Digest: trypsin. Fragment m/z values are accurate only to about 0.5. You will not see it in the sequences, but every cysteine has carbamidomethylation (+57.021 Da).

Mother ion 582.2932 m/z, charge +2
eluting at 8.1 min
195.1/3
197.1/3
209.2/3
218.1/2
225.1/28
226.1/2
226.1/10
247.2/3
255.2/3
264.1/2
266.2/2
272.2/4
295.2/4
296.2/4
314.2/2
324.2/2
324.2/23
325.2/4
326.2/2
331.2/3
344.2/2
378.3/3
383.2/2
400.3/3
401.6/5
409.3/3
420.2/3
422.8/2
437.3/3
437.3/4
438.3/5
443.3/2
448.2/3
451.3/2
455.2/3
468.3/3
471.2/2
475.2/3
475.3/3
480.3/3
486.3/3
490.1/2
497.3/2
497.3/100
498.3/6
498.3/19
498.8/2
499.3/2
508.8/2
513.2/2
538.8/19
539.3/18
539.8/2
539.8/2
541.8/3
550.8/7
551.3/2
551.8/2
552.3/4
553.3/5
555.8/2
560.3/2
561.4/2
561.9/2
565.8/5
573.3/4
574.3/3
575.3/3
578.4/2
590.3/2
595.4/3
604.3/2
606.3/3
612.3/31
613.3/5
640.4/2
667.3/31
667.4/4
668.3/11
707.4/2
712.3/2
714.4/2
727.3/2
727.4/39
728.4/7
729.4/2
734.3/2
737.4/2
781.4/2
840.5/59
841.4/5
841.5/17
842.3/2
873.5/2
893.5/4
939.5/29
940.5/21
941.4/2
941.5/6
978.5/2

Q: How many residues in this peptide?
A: It has 10 residues.

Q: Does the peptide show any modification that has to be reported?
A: No, nothing to report.

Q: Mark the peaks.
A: {"272.2": "y2", "400.3": "y3", "497.3": "y4", "612.3": "y5", "727.4": "y6", "840.5": "y7", "939.5": "y8", "538.8": "y9++", "225.1": "b2", "324.2": "b3", "437.3": "b4", "552.3": "b5", "667.3": "b6", "255.2": "y2-NH3", "383.2": "y3-NH3", "480.3": "y4-NH3", "595.4": "y5-NH3", "197.1": "a2", "409.3": "a4", "498.3": "y4 M+1", "613.3": "y5 M+1", "728.4": "y6 M+1", "841.4": "y7 M+1", "940.5": "y8 M+1"}

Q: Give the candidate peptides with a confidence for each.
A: SHVLDDPQPR (0.99)

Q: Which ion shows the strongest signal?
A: Assignment for m/z 497.3: y4, i.e. the last 4 residues (PQPR), charge 1+.

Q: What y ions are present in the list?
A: y2, y3, y4, y5, y6, y7, y8 and y9.